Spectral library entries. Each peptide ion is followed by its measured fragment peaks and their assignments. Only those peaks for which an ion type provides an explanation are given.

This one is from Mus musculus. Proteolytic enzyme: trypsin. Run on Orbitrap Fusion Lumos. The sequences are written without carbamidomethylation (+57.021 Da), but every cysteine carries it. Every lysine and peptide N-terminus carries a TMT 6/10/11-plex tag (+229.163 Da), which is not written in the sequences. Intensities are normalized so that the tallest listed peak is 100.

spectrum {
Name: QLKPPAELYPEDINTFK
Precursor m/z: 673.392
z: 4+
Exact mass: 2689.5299
Peak;m/e;Abundance;ion
1;120.081;11;immonium F
2;136.076;28;immonium Y
3;199.108;9;int(PE-CO)
4;216.098;4;int(NT)
5;227.103;10;int(PE)
6;230.171;33;tag ion
7;342.131;38;int(PED)
8;358.230;9;b1
9;376.277;46;y1
10;395.193;7;int(PPAE)
11;414.790;21;b3^2+
12;463.316;4;b4^2+
13;471.314;7;b2
14;505.194;4;int(YPED)
15;508.278;4;int(PPAEL)
16;523.346;39;y2
17;547.362;15;b6^2+
18;611.883;100;b7^2+
19;624.394;18;y3
20;668.426;52;b8^2+
21;671.342;4;int(PPAELY)
22;720.426;9;y4-H2O
23;721.412;10;y4-NH3
24;738.437;20;y4
25;749.957;22;b9^2+
26;750.459;25;b9^2+ isotope
27;800.578;4;a3
28;828.573;22;b3
29;920.519;7;b12^2+
30;921.020;11;b12^2+ isotope
31;1335.842;4;b8
}
How sure: confident

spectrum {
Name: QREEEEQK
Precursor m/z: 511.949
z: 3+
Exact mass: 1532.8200
Peak;m/e;Abundance;ion
1;230.171;100;tag ion
2;358.229;17;b1
3;376.276;70;y1
4;386.711;13;b4^2+
5;487.308;24;y2-NH3
6;497.304;22;b2-NH3
7;501.757;21;y6-H2O^2+
8;504.335;35;y2
9;515.755;22;b6^2+
10;626.347;31;b3-NH3
11;633.377;23;y3
12;755.390;23;b4-NH3
13;762.421;17;y4
14;884.433;16;b5-NH3
15;1030.502;15;b6
}
How sure: confident

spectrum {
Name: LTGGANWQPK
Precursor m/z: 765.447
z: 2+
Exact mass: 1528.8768
Peak;m/e;Abundance;ion
1;159.092;12;immonium W
2;230.171;100;tag ion
3;301.130;3;int(NW)
4;315.260;18;a1
5;343.255;23;b1
6;376.277;15;y1
7;416.308;3;a2
8;444.303;11;b2
9;473.329;84;y2
10;501.324;6;b3
11;558.346;12;b4
12;583.378;4;y3-H2O
13;584.361;8;y3-NH3
14;601.388;13;y3
15;629.383;13;b5
16;715.430;6;a6
17;743.426;36;b6
18;756.934;3;parent-NH3^2+
19;787.468;3;y4
20;901.510;16;y5
21;929.505;12;b7
22;1029.567;4;y7
23;1030.571;4;y7 isotope
24;1057.563;10;b8
25;1187.635;3;y9
}
How sure: confident